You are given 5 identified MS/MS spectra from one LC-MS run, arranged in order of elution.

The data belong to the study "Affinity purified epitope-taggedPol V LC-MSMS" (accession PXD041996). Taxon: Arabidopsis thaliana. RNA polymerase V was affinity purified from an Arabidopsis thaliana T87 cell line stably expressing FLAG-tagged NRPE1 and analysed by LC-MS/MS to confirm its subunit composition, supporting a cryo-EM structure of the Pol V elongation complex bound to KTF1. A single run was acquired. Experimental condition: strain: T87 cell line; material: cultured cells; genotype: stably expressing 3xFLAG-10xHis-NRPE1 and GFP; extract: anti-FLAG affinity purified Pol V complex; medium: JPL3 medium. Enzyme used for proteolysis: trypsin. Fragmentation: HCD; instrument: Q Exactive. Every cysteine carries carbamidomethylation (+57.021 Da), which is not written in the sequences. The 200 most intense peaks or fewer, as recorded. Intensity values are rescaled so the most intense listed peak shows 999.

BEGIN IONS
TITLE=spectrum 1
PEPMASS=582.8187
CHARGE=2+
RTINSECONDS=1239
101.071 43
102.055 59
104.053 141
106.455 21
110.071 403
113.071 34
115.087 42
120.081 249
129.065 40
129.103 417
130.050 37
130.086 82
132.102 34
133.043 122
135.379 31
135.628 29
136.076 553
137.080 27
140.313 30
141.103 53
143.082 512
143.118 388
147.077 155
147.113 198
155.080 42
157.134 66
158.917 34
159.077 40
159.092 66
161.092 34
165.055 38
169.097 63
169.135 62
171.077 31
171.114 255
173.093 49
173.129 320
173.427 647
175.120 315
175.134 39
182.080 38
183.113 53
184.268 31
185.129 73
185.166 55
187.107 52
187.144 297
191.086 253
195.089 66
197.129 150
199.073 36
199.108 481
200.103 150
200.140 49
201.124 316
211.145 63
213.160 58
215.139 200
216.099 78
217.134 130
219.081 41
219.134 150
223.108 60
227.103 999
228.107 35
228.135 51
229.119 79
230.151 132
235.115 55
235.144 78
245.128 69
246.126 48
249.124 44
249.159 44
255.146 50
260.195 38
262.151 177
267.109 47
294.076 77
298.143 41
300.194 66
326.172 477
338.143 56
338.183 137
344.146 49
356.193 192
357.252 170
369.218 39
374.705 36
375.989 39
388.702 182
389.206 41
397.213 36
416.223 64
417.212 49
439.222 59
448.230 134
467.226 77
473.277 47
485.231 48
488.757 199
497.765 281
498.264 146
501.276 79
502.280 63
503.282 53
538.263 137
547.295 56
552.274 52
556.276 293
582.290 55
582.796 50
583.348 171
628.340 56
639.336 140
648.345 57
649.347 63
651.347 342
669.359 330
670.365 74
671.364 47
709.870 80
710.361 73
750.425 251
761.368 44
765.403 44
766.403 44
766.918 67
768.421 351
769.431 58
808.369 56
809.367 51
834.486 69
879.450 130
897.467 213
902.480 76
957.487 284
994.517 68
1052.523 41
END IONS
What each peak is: 219.134 (y2 +TV) | 356.193 (y3 +H) | 485.231 (y4 +E) | 556.276 (y5 +A) | 669.359 (y6 +I) | 768.421 (y7 +V) | 897.467 (y8 +E) | 994.517 (y9 +P) | 497.765 (y9++) | 171.114 (b2 +VA) | 397.213 (b4 +PE) | 201.124 (y2-H2O) | 338.183 (y3-H2O) | 467.226 (y4-H2O) | 538.263 (y5-H2O) | 651.347 (y6-H2O) | 326.172 (y6-H2O++) | 750.425 (y7-H2O) | 879.450 (y8-H2O) | 488.757 (y9-H2O++) | 143.118 (a2) | 338.143 (int(AEH)) | 639.336 (int(PEVIAE)) | 102.055 (immonium E) | 110.071 (immonium H) | 498.264 (y9++ iso1) | 670.365 (y6 iso1) | 671.364 (y6 iso2) | 769.431 (y7 iso1)
What it could be:
  VAPEVIAEHTV (confidence 99%)
Molecular formula: C52H85N13O17 | Cleavages seen: 8 of 10 | Species: Arabidopsis thaliana

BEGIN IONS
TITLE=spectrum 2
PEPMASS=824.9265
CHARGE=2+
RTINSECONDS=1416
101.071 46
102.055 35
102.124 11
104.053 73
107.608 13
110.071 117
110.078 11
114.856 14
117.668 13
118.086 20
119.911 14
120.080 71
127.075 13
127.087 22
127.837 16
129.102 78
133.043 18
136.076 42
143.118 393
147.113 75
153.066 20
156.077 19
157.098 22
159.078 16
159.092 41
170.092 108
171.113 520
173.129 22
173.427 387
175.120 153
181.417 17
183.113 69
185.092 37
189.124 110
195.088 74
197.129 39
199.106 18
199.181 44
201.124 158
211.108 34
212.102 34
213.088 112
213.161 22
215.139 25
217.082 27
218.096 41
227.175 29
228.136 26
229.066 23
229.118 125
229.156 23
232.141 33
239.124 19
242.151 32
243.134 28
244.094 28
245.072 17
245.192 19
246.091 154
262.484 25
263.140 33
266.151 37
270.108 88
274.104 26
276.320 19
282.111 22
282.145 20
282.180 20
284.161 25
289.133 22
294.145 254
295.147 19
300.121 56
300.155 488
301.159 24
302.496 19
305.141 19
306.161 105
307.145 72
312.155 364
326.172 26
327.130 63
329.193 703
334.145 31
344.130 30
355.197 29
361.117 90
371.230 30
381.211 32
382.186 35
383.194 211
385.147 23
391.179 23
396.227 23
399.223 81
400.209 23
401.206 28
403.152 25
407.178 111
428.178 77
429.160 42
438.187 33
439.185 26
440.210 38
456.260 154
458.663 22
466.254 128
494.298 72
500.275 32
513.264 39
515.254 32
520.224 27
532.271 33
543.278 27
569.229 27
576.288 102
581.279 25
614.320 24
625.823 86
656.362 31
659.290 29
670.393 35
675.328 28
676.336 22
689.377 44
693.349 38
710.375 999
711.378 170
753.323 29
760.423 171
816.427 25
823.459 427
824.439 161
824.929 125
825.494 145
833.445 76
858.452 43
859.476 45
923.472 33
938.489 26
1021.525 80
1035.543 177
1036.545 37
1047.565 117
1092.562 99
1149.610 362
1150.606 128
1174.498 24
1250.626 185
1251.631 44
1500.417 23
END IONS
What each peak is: 175.120 (y1 +R) | 232.141 (y2 +G) | 329.193 (y3 +P) | 466.254 (y4 +H) | 710.375 (y6 +PF) | 938.489 (y8 +DI) | 1035.543 (y9 +P) | 1092.562 (y10 +G) | 1250.626 (y12 +TG) | 625.823 (y12++) | 171.113 (b2 +AV) | 300.155 (b3 +E) | 399.223 (b4 +V) | 500.275 (b5 +T) | 614.320 (b7 +GG) | 282.145 (b3-H2O) | 381.211 (b4-H2O) | 693.349 (b8-H2O) | 143.118 (a2) | 371.230 (a4) | 824.929 (precursor++) | 159.078 (int(TG)) | 173.129 (int(VT-CO)) | 183.113 (int(VT-H2O)) | 185.092 (int(PD-CO)) | 201.124 (int(VT)) | 211.108 (int(VE-H2O)) | 212.102 (int(GGP)) | 213.088 (int(PD)) | 229.118 (int(VE)) | 270.108 (int(GPD)) | 326.172 (int(PDI)) | 327.130 (int(GGPD)) | 382.186 (int(PFH)) | 383.194 (int(GPDI)) | 102.055 (immonium E) | 110.071 (immonium H) | 120.080 (immonium F) | 301.159 (b3 iso1) | 711.378 (y6 iso1) | 1036.545 (y9 iso1) | 1251.631 (y12 iso1)
What it could be:
  AVEVTGGPDIPFHPGR (confidence 99%)
Molecular formula: C74H113N21O22 | Cleavages seen: 12 of 15

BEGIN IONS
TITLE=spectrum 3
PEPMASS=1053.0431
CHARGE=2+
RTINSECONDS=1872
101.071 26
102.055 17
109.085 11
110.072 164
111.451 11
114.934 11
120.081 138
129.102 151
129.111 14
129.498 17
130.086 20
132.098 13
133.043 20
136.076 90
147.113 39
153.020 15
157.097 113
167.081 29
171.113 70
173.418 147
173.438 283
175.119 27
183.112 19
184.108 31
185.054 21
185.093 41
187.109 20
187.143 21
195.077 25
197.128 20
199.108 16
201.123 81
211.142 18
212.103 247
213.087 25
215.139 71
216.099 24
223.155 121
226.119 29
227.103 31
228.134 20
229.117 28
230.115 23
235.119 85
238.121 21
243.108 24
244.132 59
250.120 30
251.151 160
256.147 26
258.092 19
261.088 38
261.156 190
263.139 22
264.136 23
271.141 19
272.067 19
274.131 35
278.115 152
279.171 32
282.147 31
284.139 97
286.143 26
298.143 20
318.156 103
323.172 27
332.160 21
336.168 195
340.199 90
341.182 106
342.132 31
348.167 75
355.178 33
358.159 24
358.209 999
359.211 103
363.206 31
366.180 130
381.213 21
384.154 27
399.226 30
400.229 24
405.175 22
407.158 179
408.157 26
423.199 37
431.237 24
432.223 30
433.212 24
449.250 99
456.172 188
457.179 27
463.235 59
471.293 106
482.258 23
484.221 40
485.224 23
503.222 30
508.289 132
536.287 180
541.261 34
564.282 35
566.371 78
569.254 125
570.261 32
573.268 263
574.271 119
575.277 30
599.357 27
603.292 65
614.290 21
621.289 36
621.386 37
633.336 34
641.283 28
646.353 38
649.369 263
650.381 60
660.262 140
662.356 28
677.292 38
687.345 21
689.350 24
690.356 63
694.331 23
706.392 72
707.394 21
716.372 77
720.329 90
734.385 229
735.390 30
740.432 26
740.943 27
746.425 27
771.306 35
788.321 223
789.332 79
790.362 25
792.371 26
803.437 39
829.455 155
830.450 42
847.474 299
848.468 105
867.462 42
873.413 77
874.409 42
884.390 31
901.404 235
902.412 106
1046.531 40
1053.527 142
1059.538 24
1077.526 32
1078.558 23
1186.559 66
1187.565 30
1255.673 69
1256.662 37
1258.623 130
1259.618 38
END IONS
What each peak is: 147.113 (y1 +K) | 261.156 (y2 +N) | 358.209 (y3 +P) | 471.293 (y4 +I) | 599.357 (y5 +Q) | 1046.531 (y9) | 1258.623 (y11 +PN(+0.98)) | 199.108 (b2 +TP) | 336.168 (b3 +H) | 449.250 (b4 +L) | 564.282 (b5 +D) | 621.289 (b6 +G) | 734.385 (b7 +L) | 847.474 (b8 +L) | 1059.538 (b10 +PN(+0.98)) | 689.350 (b13++ +GNF) | 129.102 (y1-H2O) | 130.086 (y1-NH3) | 244.132 (y2-NH3) | 340.199 (y3-H2O) | 341.182 (y3-NH3) | 318.156 (b3-H2O) | 431.237 (b4-H2O) | 603.292 (b6-H2O) | 716.372 (b7-H2O) | 829.455 (b8-H2O) | 171.113 (a2) | 536.287 (a5) | 706.392 (a7) | 286.143 (int(LDG)) | 366.180 (int(HLD)) | 384.154 (int(PN(+0.98)GN)) | 399.226 (int(LDGL)) | 405.175 (int(FEQ)) | 423.199 (int(HLDG)) | 463.235 (int(PHLD)) | 633.336 (int(PHLDGL)) | 660.262 (int(PN(+0.98)GNFE)) | 101.071 (immonium Q) | 102.055 (immonium E) | 110.072 (immonium H) | 120.081 (immonium F) | 359.211 (y3 iso1) | 707.394 (a7 iso1) | 735.390 (b7 iso1) | 1259.618 (y11 iso1)
What it could be:
  TPHLDGLLPN(+0.98)GNFEQIPNK (confidence 95%)
Molecular formula: C94H145N25O30 | Cleavages seen: 14 of 18

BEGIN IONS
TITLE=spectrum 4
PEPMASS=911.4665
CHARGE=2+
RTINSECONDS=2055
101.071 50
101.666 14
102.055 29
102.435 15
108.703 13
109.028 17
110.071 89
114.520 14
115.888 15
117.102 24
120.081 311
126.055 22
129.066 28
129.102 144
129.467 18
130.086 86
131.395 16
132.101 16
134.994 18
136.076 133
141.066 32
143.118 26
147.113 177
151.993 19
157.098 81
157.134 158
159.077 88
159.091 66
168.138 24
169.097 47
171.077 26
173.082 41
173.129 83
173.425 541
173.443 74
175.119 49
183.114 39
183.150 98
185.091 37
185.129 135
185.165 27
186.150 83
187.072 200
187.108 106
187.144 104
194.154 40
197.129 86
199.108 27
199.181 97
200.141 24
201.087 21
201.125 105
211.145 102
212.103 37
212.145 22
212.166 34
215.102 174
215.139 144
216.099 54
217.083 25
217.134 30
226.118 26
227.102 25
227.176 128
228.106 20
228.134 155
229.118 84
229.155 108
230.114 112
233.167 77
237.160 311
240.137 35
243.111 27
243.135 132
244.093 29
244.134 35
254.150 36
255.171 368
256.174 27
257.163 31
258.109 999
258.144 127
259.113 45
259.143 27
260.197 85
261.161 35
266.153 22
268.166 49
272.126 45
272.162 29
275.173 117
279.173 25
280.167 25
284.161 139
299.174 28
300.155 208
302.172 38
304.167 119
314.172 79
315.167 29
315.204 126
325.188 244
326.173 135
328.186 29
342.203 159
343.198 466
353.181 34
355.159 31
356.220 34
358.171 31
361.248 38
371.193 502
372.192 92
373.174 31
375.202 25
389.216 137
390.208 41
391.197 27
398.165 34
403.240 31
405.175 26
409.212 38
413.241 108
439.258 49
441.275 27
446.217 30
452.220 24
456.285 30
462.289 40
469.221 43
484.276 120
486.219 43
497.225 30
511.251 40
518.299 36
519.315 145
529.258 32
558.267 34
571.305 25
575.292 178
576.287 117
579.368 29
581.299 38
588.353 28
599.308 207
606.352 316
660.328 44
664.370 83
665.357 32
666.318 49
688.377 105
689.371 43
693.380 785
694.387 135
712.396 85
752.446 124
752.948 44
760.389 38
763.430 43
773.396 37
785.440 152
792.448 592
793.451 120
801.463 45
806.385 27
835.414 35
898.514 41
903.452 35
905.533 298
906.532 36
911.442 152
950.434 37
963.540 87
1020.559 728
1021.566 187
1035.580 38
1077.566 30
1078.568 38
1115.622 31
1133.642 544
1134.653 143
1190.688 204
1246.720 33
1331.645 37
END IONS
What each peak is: 147.113 (y1 +K) | 275.173 (y2 +Q) | 389.216 (y3 +N) | 575.292 (y4 +W) | 688.377 (y5 +L) | 801.463 (y6 +L) | 1077.566 (y8 +FE) | 215.102 (b2 +VD) | 314.172 (b3 +V) | 371.193 (b4 +G) | 529.258 (b6 +TG) | 129.102 (y1-H2O) | 130.086 (y1-NH3) | 257.163 (y2-H2O) | 258.144 (y2-NH3) | 558.267 (y4-NH3) | 353.181 (b4-H2O) | 511.251 (b6-H2O) | 187.108 (a2) | 343.198 (a4) | 101.071 (immonium Q) | 102.055 (immonium E) | 120.081 (immonium F) | 159.091 (immonium W) | 1078.568 (y8 iso1)
What it could be:
  VDVGTGSQFELLWNQK selected as M+1 (confidence 95%)
Molecular formula: C82H125N21O26 | Cleavages seen: 11 of 15

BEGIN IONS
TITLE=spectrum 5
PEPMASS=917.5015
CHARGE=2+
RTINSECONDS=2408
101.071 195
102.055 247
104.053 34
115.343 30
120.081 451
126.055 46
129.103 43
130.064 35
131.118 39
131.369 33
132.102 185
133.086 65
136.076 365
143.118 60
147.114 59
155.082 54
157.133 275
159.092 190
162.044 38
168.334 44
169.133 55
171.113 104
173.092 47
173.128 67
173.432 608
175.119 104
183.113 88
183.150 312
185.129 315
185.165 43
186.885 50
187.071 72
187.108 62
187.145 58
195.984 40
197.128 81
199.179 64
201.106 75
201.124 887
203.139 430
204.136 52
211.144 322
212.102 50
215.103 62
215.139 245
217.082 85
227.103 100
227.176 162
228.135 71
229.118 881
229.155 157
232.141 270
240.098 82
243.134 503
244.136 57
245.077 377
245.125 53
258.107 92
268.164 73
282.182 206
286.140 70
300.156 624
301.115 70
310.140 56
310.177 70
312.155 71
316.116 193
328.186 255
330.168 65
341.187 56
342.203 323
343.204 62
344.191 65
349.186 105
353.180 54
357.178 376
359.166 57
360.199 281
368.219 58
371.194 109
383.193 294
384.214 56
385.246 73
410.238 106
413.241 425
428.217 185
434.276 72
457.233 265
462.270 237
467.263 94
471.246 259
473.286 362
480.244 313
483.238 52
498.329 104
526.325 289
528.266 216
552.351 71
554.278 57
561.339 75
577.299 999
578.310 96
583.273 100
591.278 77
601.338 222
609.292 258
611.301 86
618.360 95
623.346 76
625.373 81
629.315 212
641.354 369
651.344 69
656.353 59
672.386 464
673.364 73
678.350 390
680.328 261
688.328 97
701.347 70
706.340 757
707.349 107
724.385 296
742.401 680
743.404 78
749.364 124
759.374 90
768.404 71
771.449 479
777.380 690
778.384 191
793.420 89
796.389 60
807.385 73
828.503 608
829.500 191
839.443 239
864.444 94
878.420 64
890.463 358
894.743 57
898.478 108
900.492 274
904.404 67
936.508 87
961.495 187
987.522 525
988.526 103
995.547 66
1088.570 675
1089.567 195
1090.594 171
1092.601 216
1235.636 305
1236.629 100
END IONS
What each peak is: 132.102 (y1 +I) | 203.139 (y2 +A) | 995.547 (y10) | 1092.601 (y11 +P) | 171.113 (b2 +LG) | 300.156 (b3 +E) | 413.241 (b4 +L) | 526.325 (b5 +L) | 641.354 (b6 +D) | 742.401 (b7 +T) | 936.508 (b9 +PP) | 185.129 (y2-H2O) | 623.346 (b6-H2O) | 724.385 (b7-H2O) | 143.118 (a2) | 385.246 (a4) | 498.329 (a5) | 102.055 (immonium E) | 743.404 (b7 iso1)
What it could be:
  LGELLDTPPPGLDEAIAI (confidence 99%)
Molecular formula: C83H136N18O28 | Cleavages seen: 10 of 17